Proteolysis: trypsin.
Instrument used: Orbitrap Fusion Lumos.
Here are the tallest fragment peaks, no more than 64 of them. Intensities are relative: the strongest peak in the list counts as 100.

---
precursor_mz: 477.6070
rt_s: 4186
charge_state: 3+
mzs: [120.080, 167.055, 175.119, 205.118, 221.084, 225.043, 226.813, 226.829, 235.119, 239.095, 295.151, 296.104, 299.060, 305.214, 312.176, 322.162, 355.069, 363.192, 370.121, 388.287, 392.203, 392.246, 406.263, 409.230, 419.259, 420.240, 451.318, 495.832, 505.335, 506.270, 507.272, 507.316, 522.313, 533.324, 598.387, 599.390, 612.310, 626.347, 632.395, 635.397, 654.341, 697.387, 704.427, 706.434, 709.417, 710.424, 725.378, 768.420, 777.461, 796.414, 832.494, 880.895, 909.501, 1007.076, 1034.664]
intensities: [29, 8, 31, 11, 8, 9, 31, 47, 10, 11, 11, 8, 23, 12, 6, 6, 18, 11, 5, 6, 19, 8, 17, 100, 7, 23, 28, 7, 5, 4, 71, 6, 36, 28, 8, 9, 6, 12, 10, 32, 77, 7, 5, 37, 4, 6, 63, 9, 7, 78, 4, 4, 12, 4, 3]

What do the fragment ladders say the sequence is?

Precursor m/z = 477.6070, charge = 3+, neutral mass = 1429.799 Da.

The y-ion series, read from the C-terminus, with a start of 19.018 (water plus a proton):
y1 175.119: +156.101 = R
y2 312.176: +137.057 = H
y3 409.230: +97.054 = P
y4 522.313: +113.083 = L/I
y5 635.397: +113.084 = L/I
y6 706.434: +71.037 = A
From the last y ion to the intact peptide (MH+): 724.37 = an open gap

b ions in order from the N-terminus, measured from a proton (1.007):
b1 392.246: +391.239 = S with the terminal +304.21
b2 507.272: +115.026 = D
b3 654.341: +147.069 = F
b4 725.378: +71.037 = A
b5 796.414: +71.036 = A
b6 909.501: +113.087 = L/I

The peptide (tmtpro)-SDFAALLPHR is the match, with a theoretical mass of 1429.800 Da. These steps cannot tell L from I.

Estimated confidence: 99%
Peak annotations: 120.080 -> imm F | 175.119 -> y1 | 205.118 -> y3 2+ | 235.119 -> internal-PH | 295.151 -> y2-NH3 | 305.214 -> intact tag | 312.176 -> y2 | 392.203 -> y3-NH3 | 392.246 -> b1 | 409.230 -> y3 | 507.272 -> b2 | 522.313 -> y4 | 626.347 -> a3 | 635.397 -> y5 | 654.341 -> b3 | 697.387 -> a4 | 706.434 -> y6 | 725.378 -> b4 | 768.420 -> a5 | 796.414 -> b5 | 909.501 -> b6